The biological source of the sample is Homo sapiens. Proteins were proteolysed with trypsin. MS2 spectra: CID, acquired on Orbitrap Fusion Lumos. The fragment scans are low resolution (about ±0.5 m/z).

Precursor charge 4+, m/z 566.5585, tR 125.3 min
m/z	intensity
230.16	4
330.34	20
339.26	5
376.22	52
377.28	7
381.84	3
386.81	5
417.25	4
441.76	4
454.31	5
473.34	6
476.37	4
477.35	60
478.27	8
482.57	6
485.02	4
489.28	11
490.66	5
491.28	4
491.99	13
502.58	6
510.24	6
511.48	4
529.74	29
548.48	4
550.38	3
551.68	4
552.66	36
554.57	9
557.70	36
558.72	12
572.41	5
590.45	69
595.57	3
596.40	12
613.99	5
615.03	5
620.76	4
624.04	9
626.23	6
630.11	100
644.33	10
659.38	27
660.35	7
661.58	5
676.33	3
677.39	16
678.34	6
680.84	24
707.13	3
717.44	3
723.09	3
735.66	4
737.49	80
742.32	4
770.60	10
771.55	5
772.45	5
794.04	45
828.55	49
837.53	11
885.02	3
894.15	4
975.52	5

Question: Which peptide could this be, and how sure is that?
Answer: [TMT6plex]-HEHEAWPEDLISLTK[TMT6plex] (confidence 0.99)

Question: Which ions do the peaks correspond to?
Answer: 376.22 = y1 +K[TMT6plex], 477.35 = y2 +T, 590.45 = y3 +L, 677.39 = y4 +S, 680.84 = b9^2+, 737.49 = b10^2+ +L, 491.99 = b10^3+, 794.04 = b11^2+ +I, 529.74 = b11^3+, 837.53 = b12^2+ +S, 894.15 = b13^2+ +L, 596.40 = b13^3+, 630.11 = b14^3+ +T, 572.41 = y3-H2O, 659.38 = y4-H2O, 828.55 = b12-H2O^2+, 377.28 = y1 isotope, 660.35 = y4-H2O isotope, 678.34 = y4 isotope

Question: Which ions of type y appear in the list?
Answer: y1, y2, y3 and y4.

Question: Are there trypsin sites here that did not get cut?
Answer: None.

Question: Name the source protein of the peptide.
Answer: NBAS subunit of NRZ tethering complex (NBAS, A2RRP1), residues 1616 to 1630.